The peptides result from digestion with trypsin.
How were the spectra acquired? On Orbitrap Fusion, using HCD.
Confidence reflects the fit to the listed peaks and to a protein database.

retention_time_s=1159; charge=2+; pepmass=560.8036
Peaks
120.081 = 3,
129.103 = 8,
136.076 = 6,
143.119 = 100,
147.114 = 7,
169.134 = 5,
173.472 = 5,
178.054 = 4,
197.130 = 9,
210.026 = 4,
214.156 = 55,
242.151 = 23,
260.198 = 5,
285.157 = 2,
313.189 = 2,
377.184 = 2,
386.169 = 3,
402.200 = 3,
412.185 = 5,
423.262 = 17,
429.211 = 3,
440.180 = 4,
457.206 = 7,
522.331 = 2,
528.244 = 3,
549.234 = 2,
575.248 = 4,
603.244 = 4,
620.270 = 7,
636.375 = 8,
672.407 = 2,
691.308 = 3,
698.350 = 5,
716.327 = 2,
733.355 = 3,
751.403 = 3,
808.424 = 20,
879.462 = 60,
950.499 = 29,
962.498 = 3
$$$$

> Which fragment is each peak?
129.103: y_1-H2O
136.076: Imm-Y
143.119: a_1
147.114: y_1
214.156: a_2
242.151: b_2
260.198: y_2
313.189: b_3
377.184: int(NVY)
386.169: int(GDNV)
423.262: y_3
522.331: y_4
636.375: y_5
698.350: b_7
751.403: y_6
808.424: y_7
879.462: y_8
950.499: y_9

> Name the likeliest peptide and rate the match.
1. [Carbamidomethyl]-LAAGDNVYIK, 85%

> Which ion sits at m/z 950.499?
The ion y_9 accounts for m/z 950.499: the last 9 residues (AAGDNVYIK), charge 1+.